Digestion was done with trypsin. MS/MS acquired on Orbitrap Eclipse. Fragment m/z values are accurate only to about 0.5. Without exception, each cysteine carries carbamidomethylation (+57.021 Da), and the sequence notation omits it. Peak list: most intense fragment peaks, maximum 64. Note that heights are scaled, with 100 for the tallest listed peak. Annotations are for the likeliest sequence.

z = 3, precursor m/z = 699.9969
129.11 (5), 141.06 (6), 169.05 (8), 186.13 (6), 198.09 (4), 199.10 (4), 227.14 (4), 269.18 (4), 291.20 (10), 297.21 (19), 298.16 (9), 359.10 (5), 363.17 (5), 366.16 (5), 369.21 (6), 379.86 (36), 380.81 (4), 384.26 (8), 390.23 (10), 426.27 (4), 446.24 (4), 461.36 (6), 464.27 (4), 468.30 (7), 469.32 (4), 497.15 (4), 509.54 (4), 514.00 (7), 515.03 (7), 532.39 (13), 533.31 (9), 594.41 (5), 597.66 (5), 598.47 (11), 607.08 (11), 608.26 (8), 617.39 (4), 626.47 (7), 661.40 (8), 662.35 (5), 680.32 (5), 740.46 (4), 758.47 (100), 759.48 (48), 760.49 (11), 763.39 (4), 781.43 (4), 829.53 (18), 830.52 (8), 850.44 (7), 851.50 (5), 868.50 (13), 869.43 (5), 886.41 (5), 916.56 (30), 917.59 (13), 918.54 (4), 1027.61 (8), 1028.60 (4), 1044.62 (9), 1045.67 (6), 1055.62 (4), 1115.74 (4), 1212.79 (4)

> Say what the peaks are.
291.20 y3; 390.23 y4; 461.36 y5; 532.39 y6; 661.40 y7; 758.47 y8; 379.86 y8++; 829.53 y9; 916.56 y10; 1044.62 y11; 1115.74 y12; 1212.79 y13; 607.08 y13++; 129.11 b2; 464.27 b5; 886.41 b9; 740.46 y8-H2O; 1027.61 y11-NH3; 446.24 b5-H2O; 680.32 b7-H2O; 781.43 b8-H2O; 868.50 b9-H2O; 626.47 b13-H2O++; 759.48 y8 isotope; 830.52 y9 isotope; 869.43 b9-H2O isotope; 917.59 y10 isotope; 1028.60 y11-NH3 isotope; 1045.67 y11 isotope

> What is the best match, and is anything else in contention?
- GATM[Oxidation]SSFTSPAQSAPEAAVGSK (confident)

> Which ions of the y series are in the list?
y3, y4, y5, y6, y7, y8, y9, y10, y11, y12 and y13.

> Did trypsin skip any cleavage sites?
No missed cleavages.

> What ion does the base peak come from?
The signal at m/z 758.47 is annotated y8: the last 8 residues (PEAAVGSK), charge 1+.